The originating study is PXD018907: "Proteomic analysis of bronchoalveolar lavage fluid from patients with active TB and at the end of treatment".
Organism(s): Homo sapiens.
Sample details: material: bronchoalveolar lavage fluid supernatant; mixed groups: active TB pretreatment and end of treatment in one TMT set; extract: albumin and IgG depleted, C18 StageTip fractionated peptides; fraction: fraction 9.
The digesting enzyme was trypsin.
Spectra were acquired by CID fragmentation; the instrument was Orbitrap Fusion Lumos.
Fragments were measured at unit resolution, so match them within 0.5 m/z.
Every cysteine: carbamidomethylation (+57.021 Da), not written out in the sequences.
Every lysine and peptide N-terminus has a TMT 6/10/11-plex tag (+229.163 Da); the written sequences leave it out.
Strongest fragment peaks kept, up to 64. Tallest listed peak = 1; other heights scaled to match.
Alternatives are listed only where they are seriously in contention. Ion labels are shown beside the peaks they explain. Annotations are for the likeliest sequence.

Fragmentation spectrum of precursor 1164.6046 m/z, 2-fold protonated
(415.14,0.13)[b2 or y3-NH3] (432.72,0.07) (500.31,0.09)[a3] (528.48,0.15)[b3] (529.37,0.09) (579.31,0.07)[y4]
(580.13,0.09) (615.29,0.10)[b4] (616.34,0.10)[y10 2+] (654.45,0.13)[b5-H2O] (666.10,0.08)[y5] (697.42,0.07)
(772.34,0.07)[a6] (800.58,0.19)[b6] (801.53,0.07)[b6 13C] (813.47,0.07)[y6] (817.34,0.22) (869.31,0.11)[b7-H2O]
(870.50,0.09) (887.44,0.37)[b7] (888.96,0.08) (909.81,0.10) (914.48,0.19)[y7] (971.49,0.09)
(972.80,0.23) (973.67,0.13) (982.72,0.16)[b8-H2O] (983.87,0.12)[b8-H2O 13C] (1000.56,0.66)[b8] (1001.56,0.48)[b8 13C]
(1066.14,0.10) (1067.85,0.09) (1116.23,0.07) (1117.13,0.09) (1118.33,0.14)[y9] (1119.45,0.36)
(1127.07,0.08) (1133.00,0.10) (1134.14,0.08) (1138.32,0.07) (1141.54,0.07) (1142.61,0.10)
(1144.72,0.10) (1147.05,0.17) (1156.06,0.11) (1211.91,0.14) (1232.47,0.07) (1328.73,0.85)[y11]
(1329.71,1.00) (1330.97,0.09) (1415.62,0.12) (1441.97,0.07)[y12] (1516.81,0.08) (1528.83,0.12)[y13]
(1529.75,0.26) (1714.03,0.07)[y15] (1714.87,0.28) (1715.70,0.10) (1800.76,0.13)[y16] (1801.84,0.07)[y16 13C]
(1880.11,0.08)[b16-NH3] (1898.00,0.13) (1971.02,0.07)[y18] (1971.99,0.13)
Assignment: QGLSGQSLPLGFTFSFPCR
Match probability: 0.99
Modifications: only the fixed ones
Chemical formula: C103[13C]4H163N26[15N]O29S
Calculated monoisotopic mass: 2327.1935 Da
Precursor error: +0.5 ppm
Backbone bonds with an ion: 12 of 18
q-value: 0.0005
Protein: Hexokinase-3 (HK3, P52790)
Organism: Homo sapiens
Measured neutral mass: 2327.195 Da
Order not shown by the fragments: G2-L3, G5-Q6, G11-F12, F16-R19